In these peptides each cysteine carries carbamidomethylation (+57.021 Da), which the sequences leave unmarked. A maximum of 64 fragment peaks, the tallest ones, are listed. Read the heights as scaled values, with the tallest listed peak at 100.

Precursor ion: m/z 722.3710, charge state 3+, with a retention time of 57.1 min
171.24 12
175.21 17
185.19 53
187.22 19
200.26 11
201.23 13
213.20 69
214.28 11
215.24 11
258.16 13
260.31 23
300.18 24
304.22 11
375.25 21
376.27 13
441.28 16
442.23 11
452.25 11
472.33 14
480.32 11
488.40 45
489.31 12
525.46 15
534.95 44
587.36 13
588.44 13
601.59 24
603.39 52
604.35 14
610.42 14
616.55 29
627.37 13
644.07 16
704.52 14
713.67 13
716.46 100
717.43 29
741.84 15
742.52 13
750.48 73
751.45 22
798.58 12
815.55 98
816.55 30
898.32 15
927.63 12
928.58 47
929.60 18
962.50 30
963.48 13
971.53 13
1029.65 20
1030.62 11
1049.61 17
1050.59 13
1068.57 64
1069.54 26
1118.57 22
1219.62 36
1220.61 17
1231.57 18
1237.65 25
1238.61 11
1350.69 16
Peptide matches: {"IRTESYPDSSTLVIDIAER": "good"}
Modified residues: none
Formula: C93H153N25O34
Calculated monoisotopic mass: 2164.1012 Da
Mass error: -4.6 ppm
Explained intensity: 57%
Backbone bonds with an ion: 14 of 18
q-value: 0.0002
Source protein: Myosin-binding protein C, slow-type (MYBPC1, Q00872)
Annotated peaks:
- y1+, 175.21
- y2+, 304.22
- y3+, 375.25
- y4+, 488.40
- y5+, 603.39
- y6+, 716.46
- y7+, 815.55
- y8+, 928.58
- y9+, 1029.65
- y16++, 898.32
- b5+, 587.36
- b6+, 750.48
- b8+, 962.50
- b9+, 1049.61
- b9++, 525.46
- b11+, 1237.65
- b12+, 1350.69
- b10-H2O+, 1118.57
- b11-H2O+, 1219.62
- b11-H2O++, 610.42
- a4+, 472.33
- y4+ M+1, 489.31
- y5+ M+1, 604.35
- y6+ M+1, 717.43
- b6+ M+1, 751.45
- y7+ M+1, 816.55
- y8+ M+1, 929.60
- b8+ M+1, 963.48
- y9+ M+1, 1030.62
- b9+ M+1, 1050.59
- b11-H2O+ M+1, 1220.61
- b11+ M+1, 1238.61

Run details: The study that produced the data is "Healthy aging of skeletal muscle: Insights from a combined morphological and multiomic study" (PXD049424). The sample originates from Homo sapiens. The sample: material: skeletal muscle biopsy; clinical group: healthy (no neuromuscular disorder); extract: whole tissue protein lysate, tryptic digest. The proteins underwent trypsin digestion. Fragment spectra were generated by HCD and measured on Orbitrap Fusion Lumos. Fragments were measured at unit resolution, so match them within 0.5 m/z.